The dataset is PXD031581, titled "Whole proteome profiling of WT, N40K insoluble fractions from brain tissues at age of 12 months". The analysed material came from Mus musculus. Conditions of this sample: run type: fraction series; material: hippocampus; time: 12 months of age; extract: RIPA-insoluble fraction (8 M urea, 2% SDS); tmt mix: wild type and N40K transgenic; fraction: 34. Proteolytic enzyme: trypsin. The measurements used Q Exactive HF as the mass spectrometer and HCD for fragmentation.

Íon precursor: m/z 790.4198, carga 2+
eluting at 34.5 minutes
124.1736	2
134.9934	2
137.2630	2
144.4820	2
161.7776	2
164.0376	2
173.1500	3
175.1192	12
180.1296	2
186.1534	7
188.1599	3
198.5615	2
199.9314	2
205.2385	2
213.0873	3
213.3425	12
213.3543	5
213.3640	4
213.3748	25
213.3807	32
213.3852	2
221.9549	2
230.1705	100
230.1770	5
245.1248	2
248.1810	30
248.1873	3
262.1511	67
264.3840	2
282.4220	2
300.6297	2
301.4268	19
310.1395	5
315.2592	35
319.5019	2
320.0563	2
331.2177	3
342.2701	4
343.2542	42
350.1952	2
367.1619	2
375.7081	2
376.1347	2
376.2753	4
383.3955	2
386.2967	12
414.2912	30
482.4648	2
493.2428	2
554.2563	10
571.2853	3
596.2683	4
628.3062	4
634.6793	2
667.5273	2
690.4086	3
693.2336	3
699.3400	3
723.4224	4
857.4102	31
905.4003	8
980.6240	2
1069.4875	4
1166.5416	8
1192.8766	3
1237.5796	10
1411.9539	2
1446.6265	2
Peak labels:
y1+ +R	175.12
y2+ +S	262.15
y5+ +PPD	571.29
y6+ +G	628.31
y7+ +A	699.34
y9+ +GT	857.41
y11+ +PD	1069.49
y12+ +P	1166.54
y13+ +A	1237.58
b1+ +[TMT6plex]-I	343.25
b2+ +A	414.29
b5+ +PPD	723.42
y2-NH3+	245.12
y5-NH3+	554.26
a1+	315.26
a2+	386.30
PD internal	213.09
PPD internal	310.14
PPDG internal	367.16
tag ion	230.17
Putative peptide: [TMT6plex]-IAPPDGTAGPPDSR (almost certain, 99%)
Formula: C65[13C]4H111N18[15N]O23
Calculated mass: 1578.8205 Da
Precursor error: +2.9 ppm
Share of listed intensity explained: 62%
Backbone bonds with an ion: 9 of 13
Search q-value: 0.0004